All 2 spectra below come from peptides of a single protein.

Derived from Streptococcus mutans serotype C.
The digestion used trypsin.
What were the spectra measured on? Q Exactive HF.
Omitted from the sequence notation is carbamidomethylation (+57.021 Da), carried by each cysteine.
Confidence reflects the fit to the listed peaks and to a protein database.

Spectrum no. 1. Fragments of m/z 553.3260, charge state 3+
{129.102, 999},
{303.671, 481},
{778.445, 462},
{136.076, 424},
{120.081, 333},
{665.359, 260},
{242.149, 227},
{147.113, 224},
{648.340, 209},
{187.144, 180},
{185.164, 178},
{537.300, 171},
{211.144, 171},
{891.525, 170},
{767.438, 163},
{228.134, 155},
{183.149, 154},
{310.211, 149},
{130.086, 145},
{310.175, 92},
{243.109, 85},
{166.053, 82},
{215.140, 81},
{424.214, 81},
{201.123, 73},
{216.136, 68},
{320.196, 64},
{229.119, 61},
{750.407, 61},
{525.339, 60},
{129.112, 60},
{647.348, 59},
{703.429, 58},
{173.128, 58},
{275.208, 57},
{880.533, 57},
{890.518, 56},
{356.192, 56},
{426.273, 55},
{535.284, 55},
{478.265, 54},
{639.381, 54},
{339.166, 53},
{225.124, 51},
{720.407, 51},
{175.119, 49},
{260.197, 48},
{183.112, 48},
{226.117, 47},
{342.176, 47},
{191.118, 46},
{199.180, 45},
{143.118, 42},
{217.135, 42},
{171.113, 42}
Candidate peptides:
* SKPLVNQLLQLNYK (confident)
Ion assignments: 129.102 y1-H2O | 130.086 y1-NH3 | 136.076 immonium Y | 147.113 y1 | 216.136 b2 | 310.175 y2 | 310.211 int(PLV) | 320.196 b6²⁺ | 342.176 int(VNQ) | 356.192 int(NQL) | 424.214 y3 | 426.273 b4 | 525.339 b5 | 537.300 y4 | 639.381 b6 | 648.340 y5-NH3 | 665.359 y5 | 750.407 b7-NH3 | 767.438 b7 | 778.445 y6 | 880.533 b8 | 891.525 y7

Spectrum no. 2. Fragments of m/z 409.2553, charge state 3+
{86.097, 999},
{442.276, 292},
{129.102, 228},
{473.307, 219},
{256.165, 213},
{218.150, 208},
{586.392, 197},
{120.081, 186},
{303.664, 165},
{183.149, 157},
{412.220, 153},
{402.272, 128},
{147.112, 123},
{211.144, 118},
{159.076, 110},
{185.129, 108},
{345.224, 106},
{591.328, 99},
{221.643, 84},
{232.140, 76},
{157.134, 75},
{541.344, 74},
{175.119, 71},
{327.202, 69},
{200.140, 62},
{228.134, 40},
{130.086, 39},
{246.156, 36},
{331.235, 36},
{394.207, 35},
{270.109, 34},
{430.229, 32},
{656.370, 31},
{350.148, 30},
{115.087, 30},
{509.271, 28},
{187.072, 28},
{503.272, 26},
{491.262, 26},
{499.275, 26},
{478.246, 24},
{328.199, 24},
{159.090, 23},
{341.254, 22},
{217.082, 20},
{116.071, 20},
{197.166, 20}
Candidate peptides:
* INTTPILAALAK (confident)
Ion assignments: 86.097 immonium L/I | 129.102 y1-H2O | 130.086 y1-NH3 | 147.112 y1 | 157.134 int(LA-CO) | 183.149 int(PI-CO) | 185.129 int(LA) | 200.140 a2 | 211.144 int(PI) | 218.150 y2 | 228.134 b2 | 256.165 int(LAA) | 327.202 int(AALA) | 331.235 y3 | 402.272 y4 | 412.220 b4-H2O | 430.229 b4 | 473.307 y5 | 509.271 b5-H2O | 586.392 y6
Another precursor seems to contribute: KWYIVDATDVPLGR, charge 4, m/z 408.97; its peaks: 175.119 y1 | 232.140 y2 | 345.224 y3 | 442.276 y4 | 478.246 b3 | 541.344 y5 | 591.328 b4 | 656.370 y6

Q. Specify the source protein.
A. Phosphotransferase family protein (IGS65_005795, A0AAX1K1D4).

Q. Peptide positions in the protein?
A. INTTPILAALAK (35-46), SKPLVNQLLQLNYK (96-109).

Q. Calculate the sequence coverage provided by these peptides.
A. Residues covered: 26; residues in the protein: 260; coverage: 10%.